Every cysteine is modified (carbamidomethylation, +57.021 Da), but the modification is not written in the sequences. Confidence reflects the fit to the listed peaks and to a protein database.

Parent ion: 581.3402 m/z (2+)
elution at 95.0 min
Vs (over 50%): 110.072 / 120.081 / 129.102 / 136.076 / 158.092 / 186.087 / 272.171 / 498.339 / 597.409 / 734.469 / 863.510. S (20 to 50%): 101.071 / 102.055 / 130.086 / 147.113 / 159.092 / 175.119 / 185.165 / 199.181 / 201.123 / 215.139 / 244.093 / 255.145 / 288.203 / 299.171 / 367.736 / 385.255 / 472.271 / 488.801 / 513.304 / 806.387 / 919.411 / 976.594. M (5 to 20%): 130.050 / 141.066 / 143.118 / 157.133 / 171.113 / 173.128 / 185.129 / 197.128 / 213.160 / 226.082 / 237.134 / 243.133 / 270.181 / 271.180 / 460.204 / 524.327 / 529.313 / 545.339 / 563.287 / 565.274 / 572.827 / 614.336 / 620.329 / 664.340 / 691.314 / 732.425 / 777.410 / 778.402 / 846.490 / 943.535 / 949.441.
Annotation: 175.119 (y(1)+), 272.171 (y(2)+), 385.255 (y(3)+), 498.339 (y(4)+), 597.409 (y(5)+), 734.469 (y(6)+), 367.736 (y(6)++), 863.510 (y(7)+), 976.594 (y(8)+), 488.801 (y(8)++), 186.087 (b(2)+), 299.171 (b(3)+), 565.274 (b(5)+), 664.340 (b(6)+), 255.145 (y(2)-NH3+), 846.490 (y(7)-NH3+), 158.092 (a(2)+), 271.180 (a(3)+), 572.827 (prec-NH3++), 157.133 (internal AI-CO), 185.129 (internal AI), 185.165 (internal VI-CO), 213.160 (internal VI), 215.139 (internal IE-CO), 237.134 (internal HV), 243.133 (internal IE), 102.055 (E immonium), 110.072 (H immonium)
Putative peptide: NAIEHVIIPR
Confidence in the match: 0.99
Runners-up: none found
Elemental formula: C52H88N16O14
Monoisotopic mass: 1160.6666 Da
Bonds covered: 8 of 9
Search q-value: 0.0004
Organism: Homo sapiens
Measured neutral mass: 1160.666 Da
Peptide ends: one end was not made by the enzyme
Order taken from the database: N1-A2

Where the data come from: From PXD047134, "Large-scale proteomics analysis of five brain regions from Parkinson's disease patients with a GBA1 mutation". Material from Homo sapiens was analysed. Sample conditions: material: brain tissue; clinical group: idiopathic Parkinson's disease. Digestion enzyme: trypsin. Fragmentation was carried out by HCD, with Q Exactive HF as the instrument.